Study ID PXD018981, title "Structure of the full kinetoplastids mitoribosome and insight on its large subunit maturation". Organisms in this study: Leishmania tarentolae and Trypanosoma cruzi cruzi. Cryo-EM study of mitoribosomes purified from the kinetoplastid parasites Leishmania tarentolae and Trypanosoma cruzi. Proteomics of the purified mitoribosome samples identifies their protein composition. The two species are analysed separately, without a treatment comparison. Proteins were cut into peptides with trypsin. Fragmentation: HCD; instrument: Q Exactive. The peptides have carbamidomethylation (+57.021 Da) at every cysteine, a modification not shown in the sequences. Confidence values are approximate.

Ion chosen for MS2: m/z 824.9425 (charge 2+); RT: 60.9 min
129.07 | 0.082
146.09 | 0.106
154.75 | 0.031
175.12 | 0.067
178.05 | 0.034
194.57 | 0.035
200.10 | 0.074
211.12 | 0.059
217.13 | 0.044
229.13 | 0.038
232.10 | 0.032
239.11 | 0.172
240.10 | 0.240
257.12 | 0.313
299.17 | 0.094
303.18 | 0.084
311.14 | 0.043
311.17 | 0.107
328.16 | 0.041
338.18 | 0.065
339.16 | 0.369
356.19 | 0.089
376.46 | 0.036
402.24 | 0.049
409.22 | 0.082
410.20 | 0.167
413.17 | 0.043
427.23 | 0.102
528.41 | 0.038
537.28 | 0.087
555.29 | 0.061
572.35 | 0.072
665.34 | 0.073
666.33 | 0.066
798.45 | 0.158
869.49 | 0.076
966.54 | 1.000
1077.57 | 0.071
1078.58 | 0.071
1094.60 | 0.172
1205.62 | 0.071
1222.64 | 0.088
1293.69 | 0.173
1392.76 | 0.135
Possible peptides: {"QQVAQQPAPEAVVQR": 0.99}
Mods: none
Calculated mass: 1647.8693 Da
Precursor mass error: +0.7 ppm
Intensity explained: 85%
Bonds covered: 11 of 14
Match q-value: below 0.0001
Source protein: Uncharacterized protein (LtaPh_2800400, A0A640KR24)
Taxon: Leishmania tarentolae
Measured neutral mass: 1647.870 Da
Residues the ladder does not order: P9-E10, A11-V12
Ions assigned:
129.07 | 0.082 "?"
146.09 | 0.106 "?"
154.75 | 0.031 "?"
175.12 | 0.067 "y1"
178.05 | 0.034 "?"
194.57 | 0.035 "?"
200.10 | 0.074 "internal-AQ"
211.12 | 0.059 "?"
217.13 | 0.044 "?"
229.13 | 0.038 "a2"
232.10 | 0.032 "?"
239.11 | 0.172 "b2-H2O"
240.10 | 0.240 "b2-NH3"
257.12 | 0.313 "b2"
299.17 | 0.094 "internal-QVA"
303.18 | 0.084 "y2"
311.14 | 0.043 "?"
311.17 | 0.107 "?"
328.16 | 0.041 "internal-AQQ"
338.18 | 0.065 "b3-H2O"
339.16 | 0.369 "b3-NH3"
356.19 | 0.089 "b3"
376.46 | 0.036 "?"
402.24 | 0.049 "y3"
409.22 | 0.082 "b4-H2O"
410.20 | 0.167 "b4-NH3"
413.17 | 0.043 "?"
427.23 | 0.102 "b4"
528.41 | 0.038 "?"
537.28 | 0.087 "b5-H2O"
555.29 | 0.061 "b5"
572.35 | 0.072 "y5"
665.34 | 0.073 "b6-H2O"
666.33 | 0.066 "b6-NH3"
798.45 | 0.158 "y7"
869.49 | 0.076 "y8"
966.54 | 1.000 "y9"
1077.57 | 0.071 "y10-NH3"
1078.58 | 0.071 "?"
1094.60 | 0.172 "y10"
1205.62 | 0.071 "y11-NH3"
1222.64 | 0.088 "y11"
1293.69 | 0.173 "y12"
1392.76 | 0.135 "y13"